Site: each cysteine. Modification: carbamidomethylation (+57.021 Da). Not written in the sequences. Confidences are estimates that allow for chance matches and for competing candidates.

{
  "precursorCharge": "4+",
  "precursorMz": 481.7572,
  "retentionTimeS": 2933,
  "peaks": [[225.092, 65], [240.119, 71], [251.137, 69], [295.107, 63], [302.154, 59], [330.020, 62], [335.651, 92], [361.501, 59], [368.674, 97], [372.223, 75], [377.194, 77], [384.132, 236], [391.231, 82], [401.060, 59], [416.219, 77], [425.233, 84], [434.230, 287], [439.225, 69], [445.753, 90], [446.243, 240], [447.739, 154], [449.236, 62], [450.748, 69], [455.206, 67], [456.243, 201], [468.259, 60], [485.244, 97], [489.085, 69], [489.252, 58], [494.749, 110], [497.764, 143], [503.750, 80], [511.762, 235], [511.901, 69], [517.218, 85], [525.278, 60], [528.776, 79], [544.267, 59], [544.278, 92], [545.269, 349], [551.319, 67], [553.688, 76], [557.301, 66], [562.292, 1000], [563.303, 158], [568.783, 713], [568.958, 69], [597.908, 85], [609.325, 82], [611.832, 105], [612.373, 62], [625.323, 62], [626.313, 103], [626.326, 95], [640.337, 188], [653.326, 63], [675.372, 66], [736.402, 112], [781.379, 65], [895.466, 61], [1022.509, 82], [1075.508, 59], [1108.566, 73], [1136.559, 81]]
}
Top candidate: MDHLRQLQNIIQATSR
How sure: 0.99
Not ruled out: -
Mods: none | Elemental formula: C80H138N28O25S | Calculated mass: 1923.0109 Da | Mass error: -5.8 ppm | Intensity explained: 47% | Residues the ladder does not order: M1-H3, L4-R5, A13-R16
Annotation: 384.132 [b3], 416.219 [y4-H2O], 434.230 [y4], 439.225 [b7-NH3²⁺], 447.739 [b7²⁺], 511.762 [b8²⁺], 544.278 [y5-H2O], 545.269 [y5-NH3], 562.292 [y5], 568.783 [b9²⁺], 625.323 [b10²⁺], 653.326 [b5], 675.372 [y6], 781.379 [b6], 1022.509 [b8], 1108.566 [a9], 1136.559 [b9]

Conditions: The sample was obtained from Homo sapiens. FreeStyle 293-F lysates; anti-FLAG (or streptavidin) enrichment on AssayMap Bravo; reduction, alkylation, trypsin/Lys-C digest; nanoElute C18 80 min gradient on timsTOF Pro, DDA-PASEF and DIA-PASEF; Mascot search and Skyline quantification. Recorded for this sample: strain: FreeStyle 293-F; material: cells; treatment: vehicle (DMSO); time: 10 min. The digest was prepared with trypsin.